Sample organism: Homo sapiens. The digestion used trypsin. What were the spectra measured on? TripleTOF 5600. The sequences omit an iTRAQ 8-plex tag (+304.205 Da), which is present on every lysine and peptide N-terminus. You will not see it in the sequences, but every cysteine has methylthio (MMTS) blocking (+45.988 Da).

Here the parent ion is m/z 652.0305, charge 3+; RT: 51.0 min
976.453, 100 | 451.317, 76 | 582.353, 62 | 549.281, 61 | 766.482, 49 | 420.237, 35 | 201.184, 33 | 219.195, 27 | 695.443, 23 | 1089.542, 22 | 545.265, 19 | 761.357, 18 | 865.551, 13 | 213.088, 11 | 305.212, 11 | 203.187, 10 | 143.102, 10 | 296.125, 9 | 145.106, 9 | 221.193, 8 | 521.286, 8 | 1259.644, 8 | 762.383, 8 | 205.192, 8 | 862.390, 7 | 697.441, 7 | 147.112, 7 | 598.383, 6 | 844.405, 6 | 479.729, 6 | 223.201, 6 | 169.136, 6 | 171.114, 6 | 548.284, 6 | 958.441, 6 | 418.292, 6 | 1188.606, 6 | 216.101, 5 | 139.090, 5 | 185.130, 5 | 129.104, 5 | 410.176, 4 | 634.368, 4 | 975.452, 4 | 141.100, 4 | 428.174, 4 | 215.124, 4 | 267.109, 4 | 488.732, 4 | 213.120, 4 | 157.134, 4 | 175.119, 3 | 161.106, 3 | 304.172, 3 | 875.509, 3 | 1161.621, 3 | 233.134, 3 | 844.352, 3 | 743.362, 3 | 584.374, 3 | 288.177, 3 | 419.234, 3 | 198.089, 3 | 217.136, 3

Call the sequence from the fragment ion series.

Precursor neutral mass is 1953.070 Da (m/z 652.0305, charge state 3+).

Starting from water plus a proton (19.018), the y series reads from the C-terminus:
y1 451.317: +432.299 = K(+304.21)
y2 582.353: +131.036 = M
y3 695.443: +113.090 = L/I
y4 766.482: +71.039 = A
y5 865.551: +99.069 = V
Subtracting the last y ion from MH+: 1088.53 = a gap, not read here

b ladder as read from the N-terminus, with a proton (1.007) as the base:
b1 420.237: +419.230 = D with the terminal +304.21
b2 549.281: +129.044 = E
b4 761.357: +212.076 = a gap, perhaps D + P
b6 976.453: +215.096 = a gap, perhaps N + T, or Q + S
b7 1089.542: +113.089 = L/I
b8 1188.606: +99.064 = V
b9 1259.644: +71.038 = A
Difference between MH+ less water and the last b ion: 676.42 = a gap, not read here

These singly charged ions give only part of the sequence: DE(212.076 Da)(215.096 Da)LVALMK. L = Leu or Ile.

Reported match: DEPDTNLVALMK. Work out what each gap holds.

212.076: PD, 212.080 by calculation
215.096: TN, 215.091 by calculation
Calculated mass 1953.070 Da; observed 1953.070 Da.

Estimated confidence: very high, 99%
What each peak is:
int AL-CO	157.134
int VA	171.114
int AL	185.130
int PD	213.088
cleaved tag	305.212
b1	420.237
y1	451.317
a2	521.286
b2	549.281
y2	582.353
y3	695.443
b4-H2O	743.362
b4	761.357
y4	766.482
b5-H2O	844.405
y5	865.551
b6-H2O	958.441
b6	976.453
b7	1089.542
b8	1188.606
b9	1259.644